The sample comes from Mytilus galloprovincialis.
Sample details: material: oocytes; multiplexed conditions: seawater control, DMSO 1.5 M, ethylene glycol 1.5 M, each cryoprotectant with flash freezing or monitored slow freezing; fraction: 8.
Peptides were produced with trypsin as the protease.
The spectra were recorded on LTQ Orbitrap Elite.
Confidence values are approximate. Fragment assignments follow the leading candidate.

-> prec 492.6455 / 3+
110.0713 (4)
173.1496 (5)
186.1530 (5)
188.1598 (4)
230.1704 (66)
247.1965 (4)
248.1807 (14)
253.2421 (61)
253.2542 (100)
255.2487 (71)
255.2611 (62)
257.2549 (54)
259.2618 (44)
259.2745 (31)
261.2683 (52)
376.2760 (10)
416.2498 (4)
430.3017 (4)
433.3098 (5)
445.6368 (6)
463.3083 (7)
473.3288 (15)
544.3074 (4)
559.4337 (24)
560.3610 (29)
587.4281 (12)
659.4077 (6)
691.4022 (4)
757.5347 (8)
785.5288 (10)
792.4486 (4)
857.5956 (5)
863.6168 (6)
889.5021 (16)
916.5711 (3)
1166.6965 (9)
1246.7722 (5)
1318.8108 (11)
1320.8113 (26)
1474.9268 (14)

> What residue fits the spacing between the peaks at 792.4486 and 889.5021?
With a residue mass of 97.0528, proline (P) matches the gap of 97.0535.

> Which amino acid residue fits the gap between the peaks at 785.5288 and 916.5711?
The spacing comes out at 131.0423. That corresponds to methionine (M), residue mass 131.0405.

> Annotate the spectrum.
[(376.2760, "y1 +K(tmt)"), (463.3083, "y2 +S"), (560.3610, "y3 +P"), (691.4022, "y4 +M"), (792.4486, "y5 +T"), (889.5021, "y6 +P"), (587.4281, "b1 +(tmt)-K(tmt)"), (785.5288, "b3 +PT"), (916.5711, "b4 +M"), (559.4337, "a1"), (757.5347, "a3"), (230.1704, "intact tag")]

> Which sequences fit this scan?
{"(tmt)-K(tmt)PTMPSK(tmt)": 0.90}